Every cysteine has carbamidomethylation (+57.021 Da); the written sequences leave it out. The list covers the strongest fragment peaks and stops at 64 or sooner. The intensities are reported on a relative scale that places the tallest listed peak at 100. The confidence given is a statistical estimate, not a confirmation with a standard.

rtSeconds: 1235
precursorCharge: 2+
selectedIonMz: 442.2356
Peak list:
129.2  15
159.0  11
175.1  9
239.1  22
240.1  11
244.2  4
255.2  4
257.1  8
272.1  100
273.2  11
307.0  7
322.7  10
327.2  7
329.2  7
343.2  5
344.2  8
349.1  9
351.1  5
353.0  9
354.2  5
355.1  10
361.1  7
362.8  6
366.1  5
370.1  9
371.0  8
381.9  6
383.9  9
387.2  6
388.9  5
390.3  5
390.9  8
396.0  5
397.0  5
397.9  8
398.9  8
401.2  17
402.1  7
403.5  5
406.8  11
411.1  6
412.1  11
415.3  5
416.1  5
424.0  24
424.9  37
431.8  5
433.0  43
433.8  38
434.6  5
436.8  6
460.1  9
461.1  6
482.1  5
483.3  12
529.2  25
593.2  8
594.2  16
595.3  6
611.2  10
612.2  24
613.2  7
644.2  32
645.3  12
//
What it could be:
- (-17.03)-QKDKEPR (prob. 0.99)
Modified residues: cyclisation to pyroglutamate on the N-terminus
Molecular formula: C37H62N12O13
Precursor error: +0.8 ppm
Bonds covered: 5 of 6
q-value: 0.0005
Residues whose order the peaks leave open: Q1-K2
Assigned peaks: 175.1 -> y1; 272.1 -> y2; 401.2 -> y3; 529.2 -> y4; 644.2 -> y5; 322.7 -> y5^2; 355.1 -> b3; 483.3 -> b4; 612.2 -> b5; 594.2 -> b5-H2O; 327.2 -> a3; 433.0 -> precursor-H2O^2; 613.2 -> b5+i; 645.3 -> y5+i

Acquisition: The protein sample was treated with trypsin for digestion. Fragmented by HCD. Fragment m/z values are accurate only to about 0.5.